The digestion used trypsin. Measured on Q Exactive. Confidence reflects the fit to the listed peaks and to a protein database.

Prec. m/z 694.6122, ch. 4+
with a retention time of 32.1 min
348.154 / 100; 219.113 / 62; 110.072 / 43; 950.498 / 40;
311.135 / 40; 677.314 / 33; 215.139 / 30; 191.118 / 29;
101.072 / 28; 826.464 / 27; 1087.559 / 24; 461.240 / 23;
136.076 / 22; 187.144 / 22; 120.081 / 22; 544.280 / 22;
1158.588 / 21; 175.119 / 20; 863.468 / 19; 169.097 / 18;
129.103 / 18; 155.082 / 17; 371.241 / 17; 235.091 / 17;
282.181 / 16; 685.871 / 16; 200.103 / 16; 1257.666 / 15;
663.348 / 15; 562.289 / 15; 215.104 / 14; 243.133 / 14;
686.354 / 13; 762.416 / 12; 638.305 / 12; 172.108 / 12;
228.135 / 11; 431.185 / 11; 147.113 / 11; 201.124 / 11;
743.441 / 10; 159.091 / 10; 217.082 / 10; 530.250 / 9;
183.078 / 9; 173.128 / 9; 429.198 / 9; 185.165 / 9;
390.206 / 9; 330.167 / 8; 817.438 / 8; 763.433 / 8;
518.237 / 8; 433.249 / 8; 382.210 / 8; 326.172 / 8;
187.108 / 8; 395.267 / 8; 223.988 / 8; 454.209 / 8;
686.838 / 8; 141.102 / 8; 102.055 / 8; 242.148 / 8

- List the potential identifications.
  QAQVVM(ox)HDQAPALIVAHSTVYEPVR
Match probability: 0.99

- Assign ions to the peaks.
  101.072 -> a(1) | 102.055 -> immonium E | 110.072 -> immonium H | 136.076 -> immonium Y | 172.108 -> a(2) | 175.119 -> y(1) | 183.078 -> b(2)-NH3 | 200.103 -> b(2) | 282.181 -> int. PAL | 311.135 -> b(3)-NH3 | 326.172 -> int. EPV | 371.241 -> y(3) | 395.267 -> int. PALI | 454.209 -> b(8)-H2O^2 | 518.237 -> b(9)-H2O^2 | 544.280 -> y(9)^2 | 663.348 -> y(5) | 685.871 -> y(12)^2 | 762.416 -> y(6) | 826.464 -> y(15)^2 | 863.468 -> y(7) | 950.498 -> y(8) | 1087.559 -> y(9) | 1158.588 -> y(10) | 1257.666 -> y(11)

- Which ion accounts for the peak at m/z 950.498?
  mz=950.498; ion=y(8); description=the last 8 residues (STVYEPVR), charge 1+

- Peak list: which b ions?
  b2.